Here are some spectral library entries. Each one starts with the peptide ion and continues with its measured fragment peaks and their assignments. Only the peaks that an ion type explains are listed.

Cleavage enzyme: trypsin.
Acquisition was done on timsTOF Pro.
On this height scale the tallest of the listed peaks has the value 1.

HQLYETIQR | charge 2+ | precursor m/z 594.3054
#1 399.227  0.527 "y3-17"
#2 416.254  0.365 "y3"
#3 809.399  0.530 "y6"
#4 922.482  1.000 "y7"
Estimated confidence: near certain, 99%

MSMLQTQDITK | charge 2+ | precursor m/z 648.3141
#1 248.156  0.046 "y2"
#2 332.107  0.258 "b3-18"
#3 345.136  0.099 "internal TQD"
#4 350.117  0.237 "b3"
#5 361.241  0.086 "y3"
#6 435.205  0.171 "a4"
#7 458.218  0.051 "internal TQDI"
#8 460.219  0.048 "internal SMLQ"
#9 463.199  0.086 "b4"
#10 473.193  0.110 "internal QTQD"
#11 473.759  0.080 "y8^2"
#12 476.266  0.152 "y4"
#13 591.260  0.047 "b5"
#14 604.323  0.348 "y5"
#15 705.371  0.823 "y6"
#16 815.417  0.164 "y7-18"
#17 816.406  0.415 "y7-17"
#18 833.427  1.000 "y7"
#19 928.507  0.047 "y8-18"
#20 946.509  0.711 "y8"
#21 1077.549  0.245 "y9"
#22 1164.578  0.213 "y10"
Estimated confidence: near certain, 99%